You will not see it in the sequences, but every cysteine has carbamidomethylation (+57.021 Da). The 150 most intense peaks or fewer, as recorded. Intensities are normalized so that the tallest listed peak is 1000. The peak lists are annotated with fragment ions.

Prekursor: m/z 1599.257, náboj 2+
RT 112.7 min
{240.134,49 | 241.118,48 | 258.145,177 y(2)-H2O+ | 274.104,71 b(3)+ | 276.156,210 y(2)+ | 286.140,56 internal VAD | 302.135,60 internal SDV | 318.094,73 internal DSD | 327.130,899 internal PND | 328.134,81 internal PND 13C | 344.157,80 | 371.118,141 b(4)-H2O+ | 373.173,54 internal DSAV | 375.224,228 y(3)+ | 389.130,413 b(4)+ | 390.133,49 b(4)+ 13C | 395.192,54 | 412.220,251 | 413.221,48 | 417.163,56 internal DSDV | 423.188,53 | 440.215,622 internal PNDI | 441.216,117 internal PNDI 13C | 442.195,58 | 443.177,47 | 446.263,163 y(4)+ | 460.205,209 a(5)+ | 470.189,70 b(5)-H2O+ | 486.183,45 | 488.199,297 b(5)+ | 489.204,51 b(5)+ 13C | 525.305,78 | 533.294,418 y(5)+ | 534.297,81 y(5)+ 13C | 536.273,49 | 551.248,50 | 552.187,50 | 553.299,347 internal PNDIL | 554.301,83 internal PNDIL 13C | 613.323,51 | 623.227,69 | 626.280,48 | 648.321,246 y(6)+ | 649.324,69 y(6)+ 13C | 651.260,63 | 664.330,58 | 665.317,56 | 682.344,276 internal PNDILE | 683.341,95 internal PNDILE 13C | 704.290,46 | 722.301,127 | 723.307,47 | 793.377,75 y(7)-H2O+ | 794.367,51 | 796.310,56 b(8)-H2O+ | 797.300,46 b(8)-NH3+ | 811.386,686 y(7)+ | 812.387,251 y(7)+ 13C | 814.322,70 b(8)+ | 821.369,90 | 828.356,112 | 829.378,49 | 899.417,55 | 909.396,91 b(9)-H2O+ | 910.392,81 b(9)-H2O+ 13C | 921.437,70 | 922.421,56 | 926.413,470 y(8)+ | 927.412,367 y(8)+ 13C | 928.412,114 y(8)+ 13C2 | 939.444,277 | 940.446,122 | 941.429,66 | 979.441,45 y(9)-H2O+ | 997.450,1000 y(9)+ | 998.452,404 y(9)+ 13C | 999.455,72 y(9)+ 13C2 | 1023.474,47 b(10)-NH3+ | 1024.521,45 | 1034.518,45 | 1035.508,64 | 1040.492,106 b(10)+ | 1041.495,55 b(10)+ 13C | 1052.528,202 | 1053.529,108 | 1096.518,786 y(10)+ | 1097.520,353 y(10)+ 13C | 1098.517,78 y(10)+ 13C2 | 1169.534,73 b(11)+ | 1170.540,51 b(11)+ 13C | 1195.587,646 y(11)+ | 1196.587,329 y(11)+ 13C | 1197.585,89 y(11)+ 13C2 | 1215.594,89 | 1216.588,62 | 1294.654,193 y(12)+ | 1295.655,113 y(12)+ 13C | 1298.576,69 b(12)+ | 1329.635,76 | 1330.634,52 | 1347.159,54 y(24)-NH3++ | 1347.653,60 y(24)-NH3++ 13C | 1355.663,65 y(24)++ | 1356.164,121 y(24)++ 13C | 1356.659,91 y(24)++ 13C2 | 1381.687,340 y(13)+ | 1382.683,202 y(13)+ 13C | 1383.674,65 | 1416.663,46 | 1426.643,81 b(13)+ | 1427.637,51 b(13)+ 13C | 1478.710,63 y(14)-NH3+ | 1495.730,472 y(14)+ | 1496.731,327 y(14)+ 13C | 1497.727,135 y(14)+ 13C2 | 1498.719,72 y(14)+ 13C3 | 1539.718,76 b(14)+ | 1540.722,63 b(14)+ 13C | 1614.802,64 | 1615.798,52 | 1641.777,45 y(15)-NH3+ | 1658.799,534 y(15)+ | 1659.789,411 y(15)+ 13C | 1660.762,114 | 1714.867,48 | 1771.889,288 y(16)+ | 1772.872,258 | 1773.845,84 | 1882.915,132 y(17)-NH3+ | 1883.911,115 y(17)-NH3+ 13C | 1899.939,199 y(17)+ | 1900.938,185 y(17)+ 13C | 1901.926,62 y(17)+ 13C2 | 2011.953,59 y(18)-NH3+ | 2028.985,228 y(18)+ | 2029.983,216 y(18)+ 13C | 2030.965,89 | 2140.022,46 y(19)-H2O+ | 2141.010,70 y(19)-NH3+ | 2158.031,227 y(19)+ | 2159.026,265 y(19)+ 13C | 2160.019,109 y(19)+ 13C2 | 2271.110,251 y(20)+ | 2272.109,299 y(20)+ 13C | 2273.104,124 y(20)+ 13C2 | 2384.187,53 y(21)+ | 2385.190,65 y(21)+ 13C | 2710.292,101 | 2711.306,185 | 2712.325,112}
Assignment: ADSDVPNDILEEQLYNSVVVADYDSAVEK
Probability correct: 0.99
Modifications: none; Theoretical neutral mass: 3196.4936 Da; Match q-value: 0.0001; Observed mass: 3196.499 Da; Stretches of unproven order: A1-S3, P6-D8, E28-K29

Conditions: Derived from Bombyx mori. Sample conditions: material: whole animal; time: egg, freshly laid (white); stage: egg. Proteolysis was carried out with trypsin. Instrument = Orbitrap Exploris 480; fragmentation = HCD.